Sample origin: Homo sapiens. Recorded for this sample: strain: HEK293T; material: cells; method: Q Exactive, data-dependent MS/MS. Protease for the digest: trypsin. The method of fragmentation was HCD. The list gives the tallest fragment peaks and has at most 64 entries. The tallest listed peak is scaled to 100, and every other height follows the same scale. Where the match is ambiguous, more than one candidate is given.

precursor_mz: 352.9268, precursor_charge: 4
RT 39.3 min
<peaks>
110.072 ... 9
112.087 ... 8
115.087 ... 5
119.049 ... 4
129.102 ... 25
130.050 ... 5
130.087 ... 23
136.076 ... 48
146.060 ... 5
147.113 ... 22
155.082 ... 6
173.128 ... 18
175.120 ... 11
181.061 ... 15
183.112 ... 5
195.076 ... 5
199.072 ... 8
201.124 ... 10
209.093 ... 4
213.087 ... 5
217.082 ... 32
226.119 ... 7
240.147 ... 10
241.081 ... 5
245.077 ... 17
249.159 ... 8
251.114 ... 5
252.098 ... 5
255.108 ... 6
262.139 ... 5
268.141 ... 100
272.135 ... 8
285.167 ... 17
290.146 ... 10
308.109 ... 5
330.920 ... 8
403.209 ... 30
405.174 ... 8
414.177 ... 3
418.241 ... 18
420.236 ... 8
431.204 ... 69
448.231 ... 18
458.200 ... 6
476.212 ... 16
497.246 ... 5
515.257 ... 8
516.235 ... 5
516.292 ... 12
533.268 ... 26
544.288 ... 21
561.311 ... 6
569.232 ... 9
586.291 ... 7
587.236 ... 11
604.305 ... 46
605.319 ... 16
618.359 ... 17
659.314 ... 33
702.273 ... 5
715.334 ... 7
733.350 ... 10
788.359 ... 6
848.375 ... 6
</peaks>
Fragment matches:
147.113  y1
262.139  y2
418.241  y3
533.268  y4
604.305  y5
733.350  y6
848.375  y7
285.167  b2
448.231  b3
561.311  b4
129.102  y1-H2O
130.087  y1-NH3
515.257  y4-H2O
586.291  y5-H2O
715.334  y6-H2O
268.141  b2-NH3
431.204  b3-NH3
544.288  b4-NH3
659.314  b5-NH3
788.359  b6-NH3
420.236  a3
217.082  internal-DE-CO
245.077  internal-DE
272.135  internal-DR
458.200  internal-ADRD
112.087  imm R-NH3
136.076  imm Y
Peptide call: QRYLDEADRDK
Estimated probability: 99%
Competing matches: n/a
Modified residues: none | Monoisotopic mass: 1407.6743 Da | Precursor error: +2.7 ppm | Share of listed intensity explained: 65% | Protein match: High mobility group protein 20A (HMG20A, Q9NP66) | Protein positions: 150-160